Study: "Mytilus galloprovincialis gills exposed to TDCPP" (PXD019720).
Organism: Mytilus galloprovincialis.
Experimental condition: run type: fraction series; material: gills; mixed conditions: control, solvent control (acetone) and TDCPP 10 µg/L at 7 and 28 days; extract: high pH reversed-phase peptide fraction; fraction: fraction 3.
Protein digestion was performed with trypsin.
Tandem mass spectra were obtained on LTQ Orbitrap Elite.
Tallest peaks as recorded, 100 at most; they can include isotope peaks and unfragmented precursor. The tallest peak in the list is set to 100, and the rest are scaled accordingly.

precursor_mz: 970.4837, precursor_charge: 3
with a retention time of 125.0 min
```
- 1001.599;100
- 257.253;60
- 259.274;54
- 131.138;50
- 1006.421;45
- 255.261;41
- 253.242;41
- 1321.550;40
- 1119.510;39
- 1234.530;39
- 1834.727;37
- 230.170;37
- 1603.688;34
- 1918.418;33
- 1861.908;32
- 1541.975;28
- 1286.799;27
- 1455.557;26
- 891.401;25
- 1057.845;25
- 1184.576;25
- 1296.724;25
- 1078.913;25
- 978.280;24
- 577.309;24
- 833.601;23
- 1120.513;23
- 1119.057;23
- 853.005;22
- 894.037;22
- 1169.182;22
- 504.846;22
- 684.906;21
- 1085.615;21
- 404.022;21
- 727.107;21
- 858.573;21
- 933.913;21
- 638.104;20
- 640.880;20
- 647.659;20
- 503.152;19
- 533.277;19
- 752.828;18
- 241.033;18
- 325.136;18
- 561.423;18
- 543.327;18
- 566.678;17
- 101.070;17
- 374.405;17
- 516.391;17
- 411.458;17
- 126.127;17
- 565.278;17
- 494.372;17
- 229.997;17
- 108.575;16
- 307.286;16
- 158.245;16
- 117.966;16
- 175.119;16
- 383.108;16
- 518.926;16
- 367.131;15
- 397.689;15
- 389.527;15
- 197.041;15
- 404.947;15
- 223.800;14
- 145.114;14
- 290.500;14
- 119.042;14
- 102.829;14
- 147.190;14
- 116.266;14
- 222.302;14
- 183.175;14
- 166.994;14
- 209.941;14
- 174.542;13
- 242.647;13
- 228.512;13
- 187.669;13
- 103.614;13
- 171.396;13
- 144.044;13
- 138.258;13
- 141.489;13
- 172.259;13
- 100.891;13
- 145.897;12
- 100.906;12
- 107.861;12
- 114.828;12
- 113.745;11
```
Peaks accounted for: {"175.119": "y1", "891.401": "y7", "1006.421": "y8", "1119.510": "y9", "1234.530": "y10", "1321.550": "y11", "1001.599": "b5", "1603.688": "y14-CH4SO", "101.070": "imm. Q", "230.170": "intact tag", "126.127": "reporter ion", "131.138": "reporter ion", "1120.513": "y9 iso1"}
Top candidate: [TMT6plex]-K[TMT6plex]LEGDIQAM[Oxidation]QSDLDEMNNEVR, 90%
Chemical formula: C114[13C]8H203N31[15N]2O44S2; Calculated monoisotopic mass: 2908.4312 Da; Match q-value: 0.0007; Neutral mass: 2908.429 Da; Residues whose order the peaks leave open: K1-D5, I6-Q10, E15-V20